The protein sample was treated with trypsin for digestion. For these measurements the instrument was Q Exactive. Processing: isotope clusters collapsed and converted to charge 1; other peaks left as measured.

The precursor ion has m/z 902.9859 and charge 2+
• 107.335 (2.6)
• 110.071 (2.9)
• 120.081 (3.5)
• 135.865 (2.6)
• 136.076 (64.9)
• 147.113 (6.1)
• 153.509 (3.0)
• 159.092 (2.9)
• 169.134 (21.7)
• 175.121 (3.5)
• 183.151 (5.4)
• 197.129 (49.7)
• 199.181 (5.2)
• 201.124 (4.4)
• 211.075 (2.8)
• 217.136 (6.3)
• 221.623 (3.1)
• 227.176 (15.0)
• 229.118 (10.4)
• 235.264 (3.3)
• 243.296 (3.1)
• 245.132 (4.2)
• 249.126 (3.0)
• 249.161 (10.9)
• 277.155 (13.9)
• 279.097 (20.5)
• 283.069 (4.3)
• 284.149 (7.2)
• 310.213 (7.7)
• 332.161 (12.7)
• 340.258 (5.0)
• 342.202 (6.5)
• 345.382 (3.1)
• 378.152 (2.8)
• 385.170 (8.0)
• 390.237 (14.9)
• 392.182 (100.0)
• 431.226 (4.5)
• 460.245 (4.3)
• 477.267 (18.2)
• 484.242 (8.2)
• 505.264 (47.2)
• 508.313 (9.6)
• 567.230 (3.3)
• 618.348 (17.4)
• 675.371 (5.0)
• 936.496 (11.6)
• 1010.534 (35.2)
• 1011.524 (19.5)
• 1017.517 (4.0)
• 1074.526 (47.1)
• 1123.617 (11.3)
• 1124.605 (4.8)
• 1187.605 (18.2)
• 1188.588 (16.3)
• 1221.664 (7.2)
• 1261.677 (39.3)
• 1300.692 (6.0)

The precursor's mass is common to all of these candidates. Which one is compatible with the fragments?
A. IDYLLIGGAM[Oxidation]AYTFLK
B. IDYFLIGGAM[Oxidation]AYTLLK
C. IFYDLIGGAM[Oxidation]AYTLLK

Answer: A
In terms of matched b and y ions, the counts are 10 for A, 3 for B and 1 for C.

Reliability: 90%
Peak annotations: 120.081 F immonium | 136.076 Y immonium | 147.113 y(1) | 199.181 int(LL-CO) | 201.124 a(2) | 227.176 int(LL) | 229.118 b(2) | 249.161 int(YL-CO) | 277.155 int(YL) | 279.097 int(DY) | 340.258 int(LLI) | 390.237 y(3)-NH3 | 392.182 b(3) | 477.267 a(4) | 505.264 b(4) | 508.313 y(4) | 618.348 b(5) | 1010.534 y(10)-CH4SO | 1017.517 y(9) | 1074.526 y(10) | 1123.617 y(11)-CH4SO | 1187.605 y(11) | 1300.692 y(12)